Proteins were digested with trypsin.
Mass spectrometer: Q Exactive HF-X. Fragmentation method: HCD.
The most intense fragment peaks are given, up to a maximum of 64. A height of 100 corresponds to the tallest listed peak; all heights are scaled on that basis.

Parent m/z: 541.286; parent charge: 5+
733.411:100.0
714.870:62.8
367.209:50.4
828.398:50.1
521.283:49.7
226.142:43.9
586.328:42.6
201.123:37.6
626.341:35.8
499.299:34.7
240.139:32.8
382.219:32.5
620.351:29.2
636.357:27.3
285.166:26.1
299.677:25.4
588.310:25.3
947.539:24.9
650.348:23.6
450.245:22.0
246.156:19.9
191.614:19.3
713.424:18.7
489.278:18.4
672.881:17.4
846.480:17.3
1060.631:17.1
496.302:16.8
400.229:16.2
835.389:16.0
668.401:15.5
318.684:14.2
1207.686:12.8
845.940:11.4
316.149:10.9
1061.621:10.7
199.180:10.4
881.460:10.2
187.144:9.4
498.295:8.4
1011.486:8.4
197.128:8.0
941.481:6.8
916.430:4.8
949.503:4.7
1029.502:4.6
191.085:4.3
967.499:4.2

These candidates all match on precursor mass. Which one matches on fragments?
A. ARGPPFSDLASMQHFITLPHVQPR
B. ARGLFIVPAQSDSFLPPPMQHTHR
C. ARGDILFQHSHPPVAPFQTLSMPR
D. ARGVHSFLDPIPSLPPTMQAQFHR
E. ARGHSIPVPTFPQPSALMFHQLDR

Which one? A, ARGPPFSDLASMQHFITLPHVQPR.

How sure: confident, 99%
Ion assignments:
b4++: 191.614
b5++: 240.139
b3: 285.166
SDL internal: 316.149
y5++: 318.684
y6++: 367.209
b4: 382.219
y3: 400.229
y4: 499.299
b6: 626.341
y5: 636.357
y11++: 672.881
y6: 733.411
b8: 828.398
y14++: 845.940
y7: 846.480
y15++: 881.460
b9: 941.481
y8: 947.539
y9: 1060.631
y10: 1207.686